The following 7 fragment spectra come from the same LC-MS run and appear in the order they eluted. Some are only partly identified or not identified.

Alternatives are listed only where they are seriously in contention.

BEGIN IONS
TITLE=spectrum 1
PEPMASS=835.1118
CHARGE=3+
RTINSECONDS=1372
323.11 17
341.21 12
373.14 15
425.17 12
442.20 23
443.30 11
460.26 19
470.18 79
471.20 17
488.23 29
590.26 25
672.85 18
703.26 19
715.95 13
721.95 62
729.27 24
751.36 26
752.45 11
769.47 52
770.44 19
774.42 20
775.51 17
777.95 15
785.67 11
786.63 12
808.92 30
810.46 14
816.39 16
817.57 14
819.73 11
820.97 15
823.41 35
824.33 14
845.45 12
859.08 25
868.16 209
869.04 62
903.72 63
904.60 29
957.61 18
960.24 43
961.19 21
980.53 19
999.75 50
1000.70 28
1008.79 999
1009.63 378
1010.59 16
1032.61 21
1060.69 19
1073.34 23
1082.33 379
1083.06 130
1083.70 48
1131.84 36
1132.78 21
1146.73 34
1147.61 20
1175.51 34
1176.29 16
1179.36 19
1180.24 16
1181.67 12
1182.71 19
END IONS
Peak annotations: {"590.26": "y5", "774.42": "y7", "868.16": "y18++", "903.72": "y19++", "960.24": "y20++", "1008.79": "y21++", "1082.33": "y22++", "1131.84": "y23++", "488.23": "b5", "769.47": "b8", "859.08": "y18-H2O++", "470.18": "b5-H2O", "471.20": "b5-H2O M+1", "770.44": "b8 M+1"}
Shortlist:
1. GPSVFPLAPSSKSTSGGTAALGC(+71.04)LVK, probability 70%
Measured neutral mass: 2502.314 Da

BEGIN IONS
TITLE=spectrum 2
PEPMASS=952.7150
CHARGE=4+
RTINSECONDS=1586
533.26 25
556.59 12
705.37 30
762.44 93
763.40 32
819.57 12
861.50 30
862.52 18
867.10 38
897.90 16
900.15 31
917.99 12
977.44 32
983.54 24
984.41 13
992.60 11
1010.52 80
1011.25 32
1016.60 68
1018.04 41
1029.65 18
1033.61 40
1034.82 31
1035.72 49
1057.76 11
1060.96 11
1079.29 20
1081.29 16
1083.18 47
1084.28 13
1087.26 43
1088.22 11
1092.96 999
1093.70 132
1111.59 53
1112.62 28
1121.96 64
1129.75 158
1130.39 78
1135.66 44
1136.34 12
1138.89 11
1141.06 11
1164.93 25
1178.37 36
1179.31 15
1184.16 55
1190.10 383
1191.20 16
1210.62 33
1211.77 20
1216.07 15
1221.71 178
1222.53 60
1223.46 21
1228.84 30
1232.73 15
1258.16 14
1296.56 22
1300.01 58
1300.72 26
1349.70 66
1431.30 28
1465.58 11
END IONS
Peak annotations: none made
Shortlist: none found
Measured neutral mass: 3806.831 Da

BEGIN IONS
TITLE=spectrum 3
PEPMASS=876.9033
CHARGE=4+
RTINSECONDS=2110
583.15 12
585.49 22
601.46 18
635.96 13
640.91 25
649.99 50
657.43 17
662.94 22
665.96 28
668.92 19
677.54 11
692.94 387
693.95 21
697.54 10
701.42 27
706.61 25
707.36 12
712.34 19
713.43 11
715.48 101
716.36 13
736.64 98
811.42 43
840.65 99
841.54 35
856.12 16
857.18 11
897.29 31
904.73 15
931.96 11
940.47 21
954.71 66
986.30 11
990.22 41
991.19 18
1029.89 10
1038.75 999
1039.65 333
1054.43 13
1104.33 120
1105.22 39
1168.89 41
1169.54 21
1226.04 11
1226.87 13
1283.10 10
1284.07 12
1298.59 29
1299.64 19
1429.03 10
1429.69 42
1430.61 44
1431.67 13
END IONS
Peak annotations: {"840.65": "y15++", "897.29": "y16++", "954.71": "y17++", "990.22": "y18++", "1038.75": "y19++", "692.94": "y19+++", "1104.33": "y20++", "736.64": "y20+++", "1168.89": "y21++", "811.42": "b7", "940.47": "b8", "1169.54": "b10", "585.49": "b10++", "1298.59": "b11", "649.99": "b11++", "1429.69": "b12", "715.48": "b12++", "1299.64": "b11 M+1", "1430.61": "b12 M+1"}
Shortlist:
1. SHC(+57.02)IAE(+14.02)VENDEMPADLPSLAADFVE(+14.02)SKDVC(+57.02)K, probability 15%
2. SHC(+57.02)IAE(+14.02)VENDEMPADLPSLAAD(+14.02)FVESKDVC(+57.02)K, probability 5%
3. SHC(+57.02)IAE(+14.02)VENDEMPADLPSLAADFVESKD(+14.02)VC(+57.02)K, probability 5%
Same sequence; the site is what is uncertain.
Measured neutral mass: 3503.584 Da

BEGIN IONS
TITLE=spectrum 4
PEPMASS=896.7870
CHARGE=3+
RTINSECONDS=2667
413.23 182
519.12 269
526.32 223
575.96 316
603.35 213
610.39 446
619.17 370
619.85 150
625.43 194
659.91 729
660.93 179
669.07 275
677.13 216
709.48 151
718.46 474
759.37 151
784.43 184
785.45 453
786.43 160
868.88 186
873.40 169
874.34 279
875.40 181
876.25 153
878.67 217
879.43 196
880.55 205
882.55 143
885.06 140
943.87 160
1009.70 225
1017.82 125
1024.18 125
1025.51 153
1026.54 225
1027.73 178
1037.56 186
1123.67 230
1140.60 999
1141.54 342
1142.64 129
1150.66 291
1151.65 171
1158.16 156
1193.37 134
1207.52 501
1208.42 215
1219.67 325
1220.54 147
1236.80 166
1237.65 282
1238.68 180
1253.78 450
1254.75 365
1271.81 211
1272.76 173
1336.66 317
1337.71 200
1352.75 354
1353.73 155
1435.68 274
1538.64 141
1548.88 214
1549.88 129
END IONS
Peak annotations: {"413.23": "y3", "526.32": "y4", "625.43": "y5", "785.45": "y6", "1026.54": "y8", "1140.60": "y9", "1253.78": "y10", "1352.75": "y11", "677.13": "y11++", "759.37": "b6", "874.34": "b7", "1150.66": "b9", "575.96": "b9++", "1237.65": "b10", "619.17": "b10++", "1336.66": "b11", "669.07": "b11++", "1435.68": "b12", "718.46": "b12++", "1548.88": "b13", "1207.52": "b20++", "1271.81": "b21++", "659.91": "b11-H2O++", "709.48": "b12-H2O++ or y18-H2O+++", "786.43": "y6 M+1", "875.40": "b7 M+1", "1027.73": "y8 M+1", "1141.54": "y9 M+1", "1151.65": "b9 M+1", "1238.68": "b10 M+1", "1254.75": "y10 M+1", "1337.71": "b11 M+1", "1353.73": "y11 M+1", "1549.88": "b13 M+1"}
Shortlist:
1. RMPC(+57.02)AE(+14.02)DYLSVVLNQLC(+57.02)VLHEK, probability 60%
2. R(+14.02)MPC(+57.02)AEDYLSVVLNQLC(+57.02)VLHEK, probability 25%
3. RMPC(+57.02)AED(+14.02)YLSVVLNQLC(+57.02)VLHEK, probability 5%
Same sequence; the site is what is uncertain.
From protein: Albumin (ALB, P02768); Measured neutral mass: 2687.339 Da

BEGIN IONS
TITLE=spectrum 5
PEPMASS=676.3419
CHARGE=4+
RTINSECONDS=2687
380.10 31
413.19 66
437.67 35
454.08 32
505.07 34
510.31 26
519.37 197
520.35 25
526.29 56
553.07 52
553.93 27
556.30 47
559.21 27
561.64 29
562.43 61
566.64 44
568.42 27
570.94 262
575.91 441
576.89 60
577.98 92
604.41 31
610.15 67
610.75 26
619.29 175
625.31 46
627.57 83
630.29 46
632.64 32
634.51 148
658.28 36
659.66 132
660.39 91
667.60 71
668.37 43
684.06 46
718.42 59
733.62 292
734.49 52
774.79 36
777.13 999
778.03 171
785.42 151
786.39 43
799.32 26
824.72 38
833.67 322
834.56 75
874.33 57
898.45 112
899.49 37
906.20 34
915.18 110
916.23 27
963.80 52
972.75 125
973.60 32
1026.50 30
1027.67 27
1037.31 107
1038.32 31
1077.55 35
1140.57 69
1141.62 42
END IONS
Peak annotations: none made
Shortlist: unknown
Measured neutral mass: 2701.338 Da

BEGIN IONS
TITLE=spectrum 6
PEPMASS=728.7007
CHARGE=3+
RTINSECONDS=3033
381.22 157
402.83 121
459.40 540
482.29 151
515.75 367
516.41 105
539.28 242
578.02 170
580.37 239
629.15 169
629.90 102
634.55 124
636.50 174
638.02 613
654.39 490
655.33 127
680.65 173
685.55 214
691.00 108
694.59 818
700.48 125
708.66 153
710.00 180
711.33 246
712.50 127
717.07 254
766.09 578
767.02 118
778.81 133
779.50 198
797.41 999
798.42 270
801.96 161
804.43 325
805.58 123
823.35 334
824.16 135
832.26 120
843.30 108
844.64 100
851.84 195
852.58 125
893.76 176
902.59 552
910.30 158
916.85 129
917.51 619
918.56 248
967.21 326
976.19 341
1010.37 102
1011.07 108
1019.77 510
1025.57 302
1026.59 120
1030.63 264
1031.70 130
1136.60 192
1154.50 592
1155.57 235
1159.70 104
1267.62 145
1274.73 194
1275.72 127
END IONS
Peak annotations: {"381.22": "y3", "482.29": "y4", "539.28": "y5", "654.39": "y6", "797.41": "y7", "1025.57": "y9", "1154.50": "y10", "578.02": "y10++", "1267.62": "y11", "634.55": "y11++", "691.00": "y12++", "804.43": "b7", "402.83": "b7++", "917.51": "b8", "459.40": "b8++", "1030.63": "b9", "515.75": "b9++", "1159.70": "b10", "580.37": "b10++", "1274.73": "b11", "638.02": "b11++", "694.59": "b12++", "766.09": "b13++", "823.35": "b14++", "902.59": "b16++", "976.19": "b17++", "1019.77": "b18++", "685.55": "b12-H2O++", "967.21": "b17-H2O++", "655.33": "y6 M+1", "798.42": "y7 M+1", "805.58": "b7 M+1", "918.56": "b8 M+1", "1026.59": "y9 M+1", "1031.70": "b9 M+1", "1155.57": "y10 M+1", "1275.72": "b11 M+1"}
Shortlist:
1. RLDFTGNLIEDIE(+14.02)DGTFSK, probability 90%
From protein: Mimecan (OGN, P20774); Measured neutral mass: 2183.080 Da; Order taken from the database: R1-N7

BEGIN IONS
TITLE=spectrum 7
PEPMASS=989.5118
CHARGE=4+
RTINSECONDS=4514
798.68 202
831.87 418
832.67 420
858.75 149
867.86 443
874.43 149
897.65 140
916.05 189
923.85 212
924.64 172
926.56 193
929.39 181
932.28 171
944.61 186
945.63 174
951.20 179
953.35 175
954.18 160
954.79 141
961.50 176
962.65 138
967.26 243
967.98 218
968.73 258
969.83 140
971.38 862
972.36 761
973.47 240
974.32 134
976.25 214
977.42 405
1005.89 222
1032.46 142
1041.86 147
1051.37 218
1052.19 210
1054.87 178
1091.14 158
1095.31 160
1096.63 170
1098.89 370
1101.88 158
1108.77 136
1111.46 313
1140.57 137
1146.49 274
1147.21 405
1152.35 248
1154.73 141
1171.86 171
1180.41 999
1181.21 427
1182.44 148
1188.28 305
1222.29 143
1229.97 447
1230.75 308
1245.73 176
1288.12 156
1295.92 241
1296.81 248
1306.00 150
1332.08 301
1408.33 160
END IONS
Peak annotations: {"1096.63": "y10", "832.67": "y15++", "1041.86": "y19++", "1098.89": "y20++", "1180.41": "y21++", "1229.97": "y22++", "1408.33": "y26++", "926.56": "b10", "1140.57": "b12", "1111.46": "b22++", "1146.49": "b23++"}
Shortlist:
1. AIAANEADAVTLDAGLVYDAYLAPN(+0.98)NLKPVVAEFYGSK, probability 30%
2. AIAANEADAVTLDAGLVYDAYLAPNN(+0.98)LKPVVAEFYGSK, probability 30%
3. AIAANEADAVTLDAGLVYDAYLAPNNLKPVVAEFYGSK as its M+1 isotope, probability 15%
Measured neutral mass: 3954.018 Da

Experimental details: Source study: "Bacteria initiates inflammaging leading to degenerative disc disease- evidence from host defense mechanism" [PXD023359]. The analysed material came from Homo sapiens. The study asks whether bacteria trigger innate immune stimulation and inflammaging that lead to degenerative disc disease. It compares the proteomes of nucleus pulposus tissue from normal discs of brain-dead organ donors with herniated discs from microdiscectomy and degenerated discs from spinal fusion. Recorded for this sample: clinical group: herniated disc. Protease used: trypsin. MS/MS on LTQ Orbitrap Velos, fragmentation by CID. Expect fragment mass errors of up to 0.5 m/z.